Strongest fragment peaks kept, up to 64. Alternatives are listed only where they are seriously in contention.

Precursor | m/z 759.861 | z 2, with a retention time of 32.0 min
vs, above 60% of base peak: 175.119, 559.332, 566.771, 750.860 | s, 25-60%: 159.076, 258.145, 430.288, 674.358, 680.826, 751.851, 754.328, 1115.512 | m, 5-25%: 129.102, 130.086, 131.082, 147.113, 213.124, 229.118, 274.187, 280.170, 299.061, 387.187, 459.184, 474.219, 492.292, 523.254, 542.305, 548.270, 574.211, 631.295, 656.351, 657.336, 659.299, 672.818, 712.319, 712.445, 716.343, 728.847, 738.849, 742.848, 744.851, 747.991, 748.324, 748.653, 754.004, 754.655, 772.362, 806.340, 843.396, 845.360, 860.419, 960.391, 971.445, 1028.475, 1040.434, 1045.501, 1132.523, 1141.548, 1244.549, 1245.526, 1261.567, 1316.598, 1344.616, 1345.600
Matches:
1. SAVESGQADDERVR	high, 99%
PTMs: none
Monoisotopic mass: 1517.7070 Da
Matched intensity: 70%
Bond coverage: 11 of 13
Observed mass: 1517.707 Da
Residues whose order the peaks leave open: G6-Q7, A8-D9
Fragment annotation: 175.119 -> y1, 274.187 -> y2, 430.288 -> y3, 559.332 -> y4, 674.358 -> y5, 860.419 -> y7, 1045.501 -> y9, 523.254 -> y9²⁺, 566.771 -> y10²⁺, 1261.567 -> y11, 631.295 -> y11²⁺, 680.826 -> y12²⁺, 716.343 -> y13²⁺, 159.076 -> b2, 258.145 -> b3, 387.187 -> b4, 474.219 -> b5, 659.299 -> b7, 845.360 -> b9, 960.391 -> b10, 1245.526 -> b12, 542.305 -> y4-NH3, 656.351 -> y5-H2O, 657.336 -> y5-NH3, 772.362 -> y6-NH3, 843.396 -> y7-NH3, 971.445 -> y8-NH3, 1028.475 -> y9-NH3, 1115.512 -> y10-NH3, 1244.549 -> y11-NH3, 712.319 -> b8-H2O, 131.082 -> a2, 750.860 -> precursor-H2O²⁺, 229.118 -> internal VE

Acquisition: Species in the dataset: Homo sapiens and Mus musculus. Protein digestion was performed with trypsin. Mass spectrometer: Q Exactive.